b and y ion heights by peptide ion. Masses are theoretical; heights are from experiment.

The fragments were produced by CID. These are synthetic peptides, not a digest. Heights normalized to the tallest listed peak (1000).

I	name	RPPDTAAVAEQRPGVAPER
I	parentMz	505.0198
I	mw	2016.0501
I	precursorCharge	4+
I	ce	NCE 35
ProductMz | Height | Ion
175.119 | 15 | y1
176.111 | 1 | b3^2
201.111 | 20 | y3^2
233.624 | 3 | b4^2
236.629 | 6 | y4^2
254.161 | 3 | b2
284.148 | 3 | b5^2
286.164 | 3 | y5^2
304.162 | 4 | y2
319.666 | 89 | b6^2
337.189 | 3 | y9^3
351.214 | 3 | b3
355.185 | 257 | b7^2
363.201 | 22 | y7^2
380.204 | 24 | y10^3
401.214 | 34 | y3
403.883 | 166 | y11^3
404.719 | 820 | b8^2
431.562 | 58 | b12^3
436.905 | 251 | y12^3
440.238 | 609 | b9^2
441.251 | 148 | y8^2
460.585 | 177 | y13^3
466.241 | 11 | b4
472.251 | 24 | y4
482.920 | 13 | b14^3
484.264 | 26 | y14^3
539.622 | 29 | b16^3
556.288 | 4 | y16^3
567.289 | 18 | b5
568.788 | 36 | b11^2
569.802 | 416 | y10^2
571.973 | 5 | b17^3
588.639 | 9 | y17^3
605.320 | 1000 | y11^2
620.990 | 12 | y18^3
628.341 | 14 | y6
638.326 | 79 | b6
646.839 | 20 | b12^2
654.855 | 222 | y12^2
690.373 | 109 | y13^2
695.365 | 5 | b13^2
709.363 | 188 | b7
723.876 | 4 | b14^2
725.394 | 66 | y7
773.410 | 9 | b15^2
776.416 | 2 | y15^2
808.431 | 75 | b8
833.929 | 1 | y16^2
879.468 | 11 | b9
881.495 | 2 | y8
882.455 | 2 | y17^2
1009.554 | 1 | y9

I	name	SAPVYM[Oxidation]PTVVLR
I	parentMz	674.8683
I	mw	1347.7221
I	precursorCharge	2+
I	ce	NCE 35
ProductMz | Height | Ion
256.129 | 5 | b3
288.203 | 6 | y2
355.198 | 10 | b4
387.271 | 12 | y3
416.241 | 1 | y7^2
486.340 | 3 | y4
497.773 | 5 | y8^2
518.261 | 16 | b5
547.307 | 2 | y9^2
587.388 | 4 | y5
595.834 | 1000 | y10^2
631.352 | 11 | y11^2
665.296 | 63 | b6
684.440 | 85 | y6
762.349 | 2 | b7
831.476 | 54 | y7
863.397 | 2 | b8
962.465 | 10 | b9
994.539 | 63 | y8
1061.534 | 5 | b10
1093.607 | 6 | y9
1174.618 | 3 | b11
1190.660 | 5 | y10

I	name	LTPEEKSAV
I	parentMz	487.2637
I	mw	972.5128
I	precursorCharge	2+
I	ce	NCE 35
ProductMz | Height | Ion
189.123 | 2 | y2
215.139 | 95 | b2
267.150 | 1 | y5^2
276.155 | 1 | y3
312.192 | 1 | b3
349.690 | 1 | b6^2
380.198 | 1000 | y7^2
404.250 | 2 | y4
428.724 | 26 | b8^2
430.722 | 15 | y8^2
441.234 | 4 | b4
533.293 | 6 | y5
570.277 | 3 | b5
662.336 | 3 | y6
698.372 | 1 | b6
759.388 | 256 | y7
785.404 | 2 | b7
856.441 | 12 | b8
860.436 | 1 | y8

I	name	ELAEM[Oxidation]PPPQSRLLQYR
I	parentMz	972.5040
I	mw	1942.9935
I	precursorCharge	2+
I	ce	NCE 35
ProductMz | Height | Ion
314.171 | 6 | b3
338.182 | 36 | y2
443.214 | 30 | b4
466.241 | 49 | y3
532.304 | 10 | y8^2
579.325 | 73 | y4
590.249 | 54 | b5
629.357 | 28 | y10^2
677.883 | 842 | y11^2
683.345 | 9 | b12^2
687.302 | 10 | b6
692.409 | 117 | y5
751.401 | 991 | y12^2
803.917 | 19 | b14^2
848.510 | 35 | y6
851.441 | 76 | y14^2
881.407 | 48 | b8
885.448 | 15 | b15^2
907.983 | 1000 | y15^2
935.542 | 90 | y7
1009.466 | 10 | b9
1096.498 | 2 | b10
1160.653 | 14 | y9
1252.599 | 20 | b11
1257.706 | 11 | y10
1354.759 | 48 | y11
1365.683 | 7 | b12
1478.767 | 28 | b13
1606.826 | 30 | b14
1769.889 | 94 | b15

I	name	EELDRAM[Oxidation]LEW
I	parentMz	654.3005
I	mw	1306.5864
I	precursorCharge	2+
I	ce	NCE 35
ProductMz | Height | Ion
205.097 | 339 | y1
259.092 | 46 | b2
322.156 | 1 | b5^2
334.140 | 113 | y2
357.674 | 3 | b6^2
372.177 | 18 | b3
411.202 | 4 | y6^2
431.192 | 9 | b7^2
447.224 | 214 | y3
468.716 | 1 | y7^2
487.203 | 38 | b4
487.734 | 56 | b8^2
525.258 | 73 | y8^2
552.255 | 719 | b9^2
589.779 | 20 | y9^2
594.259 | 96 | y4
643.305 | 71 | b5
665.296 | 21 | y5
714.342 | 105 | b6
821.397 | 64 | y6
861.377 | 337 | b7
936.424 | 94 | y7
974.461 | 417 | b8
1049.508 | 109 | y8
1103.504 | 1000 | b9
1178.551 | 3 | y9

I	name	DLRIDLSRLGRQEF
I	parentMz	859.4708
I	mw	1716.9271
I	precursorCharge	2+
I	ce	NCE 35
ProductMz | Height | Ion
295.129 | 1 | y2
385.219 | 32 | b3
407.227 | 7 | b7^2
423.187 | 6 | y3
453.251 | 5 | y7^2
485.277 | 4 | b8^2
498.303 | 114 | b4
553.309 | 34 | y9^2
579.289 | 25 | y4
613.330 | 244 | b5
636.310 | 27 | y5
648.381 | 96 | b11^2
667.365 | 9 | y11^2
712.410 | 168 | b12^2
726.414 | 29 | b6
745.415 | 52 | y12^2
749.394 | 59 | y6
776.931 | 700 | b13^2
801.957 | 1000 | y13^2
813.446 | 35 | b7
905.495 | 13 | y7
969.548 | 22 | b8
992.527 | 19 | y8
1082.632 | 14 | b9
1105.611 | 298 | y9
1139.653 | 15 | b10
1220.638 | 19 | y10
1295.754 | 4 | b11
1333.722 | 23 | y11
1423.813 | 2 | b12
1552.855 | 1 | b13